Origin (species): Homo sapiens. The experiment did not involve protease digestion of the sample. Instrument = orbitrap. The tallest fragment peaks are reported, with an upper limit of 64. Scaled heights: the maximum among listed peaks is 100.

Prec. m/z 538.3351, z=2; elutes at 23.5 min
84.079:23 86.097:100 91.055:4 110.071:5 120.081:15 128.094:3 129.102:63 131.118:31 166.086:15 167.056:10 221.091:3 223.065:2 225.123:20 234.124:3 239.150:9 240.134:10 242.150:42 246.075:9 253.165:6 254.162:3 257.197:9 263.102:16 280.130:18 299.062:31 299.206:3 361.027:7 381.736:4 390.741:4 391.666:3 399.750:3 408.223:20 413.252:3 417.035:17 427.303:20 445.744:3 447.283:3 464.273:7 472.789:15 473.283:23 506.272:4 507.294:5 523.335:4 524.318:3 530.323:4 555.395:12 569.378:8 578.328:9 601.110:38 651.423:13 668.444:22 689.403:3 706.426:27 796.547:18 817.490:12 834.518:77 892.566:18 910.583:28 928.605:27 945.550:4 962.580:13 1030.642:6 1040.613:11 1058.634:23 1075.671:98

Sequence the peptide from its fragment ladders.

The precursor at m/z 538.3351, charge 2+, has a neutral mass of 1074.656 Da.

With water plus a proton (19.018) as the starting point, the y ladder from the C-terminus reads:
y1 166.086: +147.068 = F
y2 280.130: +114.044 = N
y3 408.223: +128.093 = K
y4 507.294: +99.071 = V
y5 578.328: +71.034 = A
y6 706.426: +128.098 = K
y7 834.518: +128.092 = K
y8 962.580: +128.062 = Q
End of the y ladder to MH+: 113.08 = L/I

b series read N-terminus first; origin at a proton (1.007):
b2 242.150: +241.143 = a gap that could be L/I + Q
b(n) 569.378: +327.228 = an open gap
b(n) 668.444: +99.066 = V
b(n) 796.547: +128.103 = K
b(n) 910.583: +114.036 = N
Difference between MH+ less water and the last b ion: 147.07 = F

The peptide assignment is IQKKAVKNF, for which the calculated mass is 1074.655 Da. The mass differences alone cannot distinguish L from I.

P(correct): 0.99
Assignments:
166.09 y1
280.13 y2
408.22 y3
507.29 y4
578.33 y5
706.43 y6
834.52 y7
962.58 y8
242.15 b2
569.38 b5
668.44 b6
796.55 b7
910.58 b8
263.10 y2-NH3
689.40 y6-NH3
817.49 y7-NH3
945.55 y8-NH3
473.28 y8-NH3^2
225.12 b2-NH3
651.42 b6-NH3
892.57 b8-H2O
447.28 b8-NH3^2
257.20 int KK
299.21 int KAV
413.25 int AVKN
427.30 int KKAV
86.10 imm(L/I)
120.08 imm(F)